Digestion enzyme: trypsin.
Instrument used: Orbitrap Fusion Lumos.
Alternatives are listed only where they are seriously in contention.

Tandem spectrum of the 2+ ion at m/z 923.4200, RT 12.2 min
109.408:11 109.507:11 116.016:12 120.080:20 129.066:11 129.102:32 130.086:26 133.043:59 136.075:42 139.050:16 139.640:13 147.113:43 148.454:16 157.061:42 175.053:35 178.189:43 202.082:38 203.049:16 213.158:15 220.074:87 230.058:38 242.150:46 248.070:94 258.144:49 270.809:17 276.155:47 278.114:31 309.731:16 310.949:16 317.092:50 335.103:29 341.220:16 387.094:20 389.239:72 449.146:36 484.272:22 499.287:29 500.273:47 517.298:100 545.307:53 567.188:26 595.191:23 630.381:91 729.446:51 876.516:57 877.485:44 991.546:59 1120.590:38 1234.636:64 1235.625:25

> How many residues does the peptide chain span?
Number of residues: 15.

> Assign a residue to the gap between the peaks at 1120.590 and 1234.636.
They sit 114.046 apart, and that matches asparagine (N) (residue mass 114.043).

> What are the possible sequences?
{"C(cam)SSNYNEDFVLQLEK": "99%"}

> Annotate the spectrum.
120.080 imm F, 129.102 y1-H2O, 130.086 y1-NH3, 133.043 a1, 136.075 imm Y, 147.113 y1, 202.082 SN internal, 213.158 VL internal, 220.074 a2, 230.058 b2-H2O, 242.150 LQ internal, 248.070 b2, 258.144 y2-H2O, 276.155 y2, 278.114 NY internal, 317.092 b3-H2O, 335.103 b3, 341.220 VLQ internal, 389.239 y3, 449.146 b4, 499.287 y4-H2O, 500.273 y4-NH3, 517.298 y4, 630.381 y5, 729.446 y6, 876.516 y7, 991.546 y8, 1120.590 y9, 1234.636 y10

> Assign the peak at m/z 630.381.
The peak at m/z 630.381 is the ion y5, which here means the last 5 residues (LQLEK), charge 1+.

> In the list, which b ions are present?
b2, b3 and b4.

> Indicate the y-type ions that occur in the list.
y1, y2, y3, y4, y5, y6, y7, y8, y9 and y10.

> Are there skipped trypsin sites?
It has none.